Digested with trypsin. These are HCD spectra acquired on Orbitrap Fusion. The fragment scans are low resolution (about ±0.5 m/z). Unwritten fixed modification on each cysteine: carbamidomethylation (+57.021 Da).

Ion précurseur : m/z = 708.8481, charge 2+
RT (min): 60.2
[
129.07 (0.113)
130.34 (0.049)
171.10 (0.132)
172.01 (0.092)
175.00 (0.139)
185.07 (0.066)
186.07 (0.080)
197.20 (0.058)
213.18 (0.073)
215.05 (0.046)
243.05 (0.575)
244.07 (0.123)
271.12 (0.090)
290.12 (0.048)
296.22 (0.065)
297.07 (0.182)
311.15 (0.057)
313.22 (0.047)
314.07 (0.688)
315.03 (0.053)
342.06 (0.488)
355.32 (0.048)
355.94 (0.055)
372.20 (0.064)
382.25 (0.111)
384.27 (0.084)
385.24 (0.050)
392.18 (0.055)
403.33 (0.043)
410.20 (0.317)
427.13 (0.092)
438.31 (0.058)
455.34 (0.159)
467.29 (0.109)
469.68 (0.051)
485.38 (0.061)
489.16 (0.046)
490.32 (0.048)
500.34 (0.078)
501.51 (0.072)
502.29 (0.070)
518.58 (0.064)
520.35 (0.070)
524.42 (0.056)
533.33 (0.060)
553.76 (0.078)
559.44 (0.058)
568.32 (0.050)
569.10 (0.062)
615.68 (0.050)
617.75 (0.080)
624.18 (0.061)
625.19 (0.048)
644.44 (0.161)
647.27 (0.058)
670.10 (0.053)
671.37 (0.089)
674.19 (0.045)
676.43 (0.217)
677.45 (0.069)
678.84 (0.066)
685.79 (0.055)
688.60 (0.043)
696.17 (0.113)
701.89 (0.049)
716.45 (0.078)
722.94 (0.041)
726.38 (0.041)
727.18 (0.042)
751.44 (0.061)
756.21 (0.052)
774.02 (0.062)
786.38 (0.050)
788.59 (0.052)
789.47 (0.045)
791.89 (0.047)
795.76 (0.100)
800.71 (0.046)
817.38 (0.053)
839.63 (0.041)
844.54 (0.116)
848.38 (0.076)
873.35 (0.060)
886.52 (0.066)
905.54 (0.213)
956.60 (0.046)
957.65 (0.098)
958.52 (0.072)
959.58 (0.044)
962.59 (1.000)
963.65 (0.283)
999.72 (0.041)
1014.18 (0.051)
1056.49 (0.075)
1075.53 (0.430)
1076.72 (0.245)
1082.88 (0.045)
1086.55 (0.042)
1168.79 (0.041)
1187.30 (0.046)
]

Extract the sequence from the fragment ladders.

Given a precursor m/z of 708.8481 and a charge of 2+, the neutral mass equals 1415.682 Da.

y ladder as read from the C-terminus, with water plus a proton (19.018) as the base:
y1 175.00: +155.98 = R
y2 290.12: +115.12 = D
y3 403.33: +113.21 = L/I
y4 490.32: +86.99 = S
y5 676.43: +186.11 = W
y7 848.38: +171.95 = possibly A + T, or D + G (order not shown)
y8 905.54: +57.16 = G
y9 962.59: +57.05 = G
y10 1075.53: +112.94 = L/I
Beyond the last y ion, up to the whole peptide (MH+): 341.16 = a gap, left open

b series, read from the N-terminus, beginning at a proton (1.007):
b(n) 129.07: +128.06 = possibly K/Q, or A + G (order not shown)
b(n) 243.05: +113.98 = N
b(n) 342.06: +99.01 = V
b(n) 455.34: +113.28 = L/I

The steps fix <gap 128.06>NVLGG<gap 171.95>WSLDR, where a mass stands for residues that they leave open. I and L are not distinguished.

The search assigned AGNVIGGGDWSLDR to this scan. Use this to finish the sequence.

- AG: calculated 128.059, observed 128.06
- GD: calculated 172.048, observed 171.95
Calculated mass 1415.679 Da; observed 1415.682 Da.

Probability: 0.99
Labelled peaks: 962.59 y9+, 314.07 a4+, 243.05 b3+, 342.06 b4+, 1075.53 y10+, 963.65 y9+ isotope, 1076.72 y10+ isotope, 676.43 y5+, 905.54 y8+, 455.34 b5+, 175.00 y1+, 129.07 b2+, 427.13 a5+, 848.38 y7+, 677.45 y5+ isotope, 438.31 b5-NH3+, 290.12 y2+, 490.32 y4+, 215.05 a3+, 403.33 y3+